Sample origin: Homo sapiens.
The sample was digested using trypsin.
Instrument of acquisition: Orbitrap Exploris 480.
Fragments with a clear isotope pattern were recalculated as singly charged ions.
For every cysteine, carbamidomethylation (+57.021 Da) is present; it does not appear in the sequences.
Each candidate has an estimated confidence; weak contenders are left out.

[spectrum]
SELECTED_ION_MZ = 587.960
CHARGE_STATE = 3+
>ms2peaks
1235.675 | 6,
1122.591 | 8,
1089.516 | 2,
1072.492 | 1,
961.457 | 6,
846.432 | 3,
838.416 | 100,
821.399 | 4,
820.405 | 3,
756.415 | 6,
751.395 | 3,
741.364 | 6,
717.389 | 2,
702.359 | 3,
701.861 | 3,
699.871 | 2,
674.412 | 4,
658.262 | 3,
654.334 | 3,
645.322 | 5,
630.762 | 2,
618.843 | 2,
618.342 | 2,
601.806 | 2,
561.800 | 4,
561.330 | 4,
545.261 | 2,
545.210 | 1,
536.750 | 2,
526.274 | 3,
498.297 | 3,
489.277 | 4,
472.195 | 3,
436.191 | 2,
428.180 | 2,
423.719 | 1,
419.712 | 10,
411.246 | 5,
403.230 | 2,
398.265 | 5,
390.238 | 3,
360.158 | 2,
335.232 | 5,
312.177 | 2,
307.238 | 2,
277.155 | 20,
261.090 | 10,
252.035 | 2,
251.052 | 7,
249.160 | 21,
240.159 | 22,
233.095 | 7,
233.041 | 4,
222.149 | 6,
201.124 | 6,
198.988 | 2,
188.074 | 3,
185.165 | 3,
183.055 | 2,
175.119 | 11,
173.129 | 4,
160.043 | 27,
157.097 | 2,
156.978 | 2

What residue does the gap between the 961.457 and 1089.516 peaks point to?
The spacing comes out at 128.059. That corresponds to glutamine (Q), residue mass 128.059.

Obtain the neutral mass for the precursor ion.
Computed: 1760.858 Da. Method: (m/z − 1.00728) × 3.

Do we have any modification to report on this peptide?
Yes, it carries deamidation on N8.

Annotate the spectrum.
y1 175.119; y3 403.230; y6 717.389; y7 846.432; y7²⁺ 423.719; y8 961.457; y9 1089.516; y9²⁺ 545.261; y10²⁺ 601.806; y11²⁺ 645.322; y12²⁺ 701.861; y13²⁺ 751.395; b2 261.090; b3 360.158; y9-NH3 1072.492; y9-NH3²⁺ 536.750; a2 233.095; y12²⁺ M+1 702.359

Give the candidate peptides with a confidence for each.
MEVISLQN[Deamidated]EKADLDR [near certain, 99%]

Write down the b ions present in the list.
b2 and b3.

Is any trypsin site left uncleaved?
The enzyme failed to cut after K10, giving a count of 1.

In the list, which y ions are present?
y1, y3, y6, y7, y8, y9, y10, y11, y12 and y13.